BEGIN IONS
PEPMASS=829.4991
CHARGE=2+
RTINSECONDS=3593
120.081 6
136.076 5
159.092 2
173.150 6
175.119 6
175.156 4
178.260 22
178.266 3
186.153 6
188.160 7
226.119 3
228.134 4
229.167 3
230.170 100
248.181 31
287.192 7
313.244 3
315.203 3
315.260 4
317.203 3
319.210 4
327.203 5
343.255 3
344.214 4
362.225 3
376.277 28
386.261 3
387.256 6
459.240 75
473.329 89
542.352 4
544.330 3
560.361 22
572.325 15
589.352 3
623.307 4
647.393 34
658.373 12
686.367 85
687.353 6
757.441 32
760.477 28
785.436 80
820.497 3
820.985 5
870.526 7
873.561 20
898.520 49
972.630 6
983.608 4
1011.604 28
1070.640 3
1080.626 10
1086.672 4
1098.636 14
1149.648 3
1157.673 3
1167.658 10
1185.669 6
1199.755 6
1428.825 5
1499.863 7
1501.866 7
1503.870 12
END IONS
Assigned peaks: 376.277 is y1 +K[TMT6plex], 473.329 is y2 +P, 560.361 is y3 +S, 647.393 is y4 +S, 760.477 is y5 +L, 873.561 is y6 +I, 972.630 is y7 +V, 1086.672 is y8 +N, 1199.755 is y9 +L, 287.192 is b1 +[TMT6plex]-G, 344.214 is b2 +G, 459.240 is b3 +D, 572.325 is b4 +L, 686.367 is b5 +N, 785.436 is b6 +V, 898.520 is b7 +I, 1011.604 is b8 +L, 1098.636 is b9 +S, 1185.669 is b10 +S, 542.352 is y3-H2O, 1080.626 is b9-H2O, 1167.658 is b10-H2O, 544.330 is a4, 658.373 is a5, 757.441 is a6, 870.526 is a7, 983.608 is a8, 1070.640 is a9, 1157.673 is a10, 820.497 is p-H2O(2+), 820.985 is p-NH3(2+), 228.134 is internal-LN, 327.203 is internal-LNV, 230.170 is tag ion
Possible sequences:
1. [TMT6plex]-GGDLNVILSSPK[TMT6plex] (0.99)
Modifications: a TMT 6/10/11-plex tag on the N-terminus and a TMT 6/10/11-plex tag on K12
Theoretical neutral mass: 1656.9816 Da
Precursor mass error: +1.2 ppm
Explained intensity: 81%
Cleavages seen: 11 of 11
Order not shown by the fragments: none

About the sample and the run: The sample originates from Cricetulus griseus. Recorded for this sample: tmt channels: CHO-K1-IgG cells, CHL-YN-IgG cells, lung tissue (triplicates); fraction: 12. Proteins were subjected to digestion with trypsin. Spectra from Orbitrap Fusion Lumos, fragmentation method HCD.